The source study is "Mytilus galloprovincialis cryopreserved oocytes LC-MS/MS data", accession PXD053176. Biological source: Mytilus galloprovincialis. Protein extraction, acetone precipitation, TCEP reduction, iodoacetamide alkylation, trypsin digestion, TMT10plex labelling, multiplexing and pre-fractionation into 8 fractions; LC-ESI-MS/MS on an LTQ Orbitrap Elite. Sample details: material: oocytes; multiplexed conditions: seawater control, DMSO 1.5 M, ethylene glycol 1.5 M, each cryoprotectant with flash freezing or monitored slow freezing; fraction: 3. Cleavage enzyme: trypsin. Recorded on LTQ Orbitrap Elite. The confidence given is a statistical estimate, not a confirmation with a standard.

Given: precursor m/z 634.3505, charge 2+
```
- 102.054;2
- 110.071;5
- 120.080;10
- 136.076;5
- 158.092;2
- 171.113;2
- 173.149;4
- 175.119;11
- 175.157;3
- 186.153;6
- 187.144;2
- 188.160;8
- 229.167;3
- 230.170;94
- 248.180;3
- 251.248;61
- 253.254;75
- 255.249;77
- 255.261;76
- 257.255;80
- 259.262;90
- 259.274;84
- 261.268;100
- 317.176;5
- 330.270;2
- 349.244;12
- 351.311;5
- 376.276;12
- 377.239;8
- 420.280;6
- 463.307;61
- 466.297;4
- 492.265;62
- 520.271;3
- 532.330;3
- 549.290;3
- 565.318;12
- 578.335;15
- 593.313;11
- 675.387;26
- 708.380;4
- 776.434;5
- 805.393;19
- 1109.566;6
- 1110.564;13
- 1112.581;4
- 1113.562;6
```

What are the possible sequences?
1. [+229.1629]-FDTPN[+0.9840]SK[+229.1629] - secure, 99%

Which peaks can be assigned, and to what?
y1: 376.276
y2: 463.307
y3: 578.335
y4: 675.387
y5: 776.434
b1: 377.239
b2: 492.265
b3: 593.313
b5: 805.393
a1: 349.244
a3: 565.318
imm(F): 120.080
whole tag: 230.170

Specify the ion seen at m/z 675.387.
That peak, m/z 675.387, is y4: the last 4 residues (PNSK), charge 1+.

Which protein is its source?
Trifunctional enzyme subunit alpha, mitochondrial (MGAL_10B033388, A0A8B6CMG1), residues 53 to 59.